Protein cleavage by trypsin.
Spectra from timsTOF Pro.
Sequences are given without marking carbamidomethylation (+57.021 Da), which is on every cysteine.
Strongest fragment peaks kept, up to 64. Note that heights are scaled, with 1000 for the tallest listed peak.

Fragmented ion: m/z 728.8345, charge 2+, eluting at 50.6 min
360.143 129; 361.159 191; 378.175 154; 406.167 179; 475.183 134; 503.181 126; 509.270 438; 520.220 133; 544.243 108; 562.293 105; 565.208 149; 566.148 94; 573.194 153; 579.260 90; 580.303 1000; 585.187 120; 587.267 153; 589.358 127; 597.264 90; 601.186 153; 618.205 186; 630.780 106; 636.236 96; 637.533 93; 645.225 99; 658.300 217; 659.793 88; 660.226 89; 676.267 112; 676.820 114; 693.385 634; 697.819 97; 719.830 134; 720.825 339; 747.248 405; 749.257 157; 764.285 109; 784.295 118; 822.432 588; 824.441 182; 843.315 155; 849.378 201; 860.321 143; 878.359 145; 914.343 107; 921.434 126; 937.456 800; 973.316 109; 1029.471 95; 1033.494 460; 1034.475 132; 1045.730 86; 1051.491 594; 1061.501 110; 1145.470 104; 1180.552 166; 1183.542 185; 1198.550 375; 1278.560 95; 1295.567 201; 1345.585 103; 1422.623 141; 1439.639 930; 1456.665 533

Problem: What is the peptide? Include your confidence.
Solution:
#1 SGNFNDEIASQFK - 99%

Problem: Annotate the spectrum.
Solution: 509.27 = y(4), 580.30 = y(5), 693.39 = y(6), 822.43 = y(7), 937.46 = y(8), 1051.49 = y(9), 1198.55 = y(10), 406.17 = b(4), 520.22 = b(5), 764.29 = b(7), 562.29 = y(5)-H2O, 1033.49 = y(9)-H2O, 1034.48 = y(9)-NH3, 1180.55 = y(10)-H2O, 1295.57 = y(11)-NH3, 676.82 = y(12)-NH3^2, 503.18 = b(5)-NH3, 618.21 = b(6)-NH3, 747.25 = b(7)-NH3, 860.32 = b(8)-NH3, 1145.47 = b(11)-H2O, 378.18 = a(4), 719.83 = prec-H2O^2, 1456.67 = prec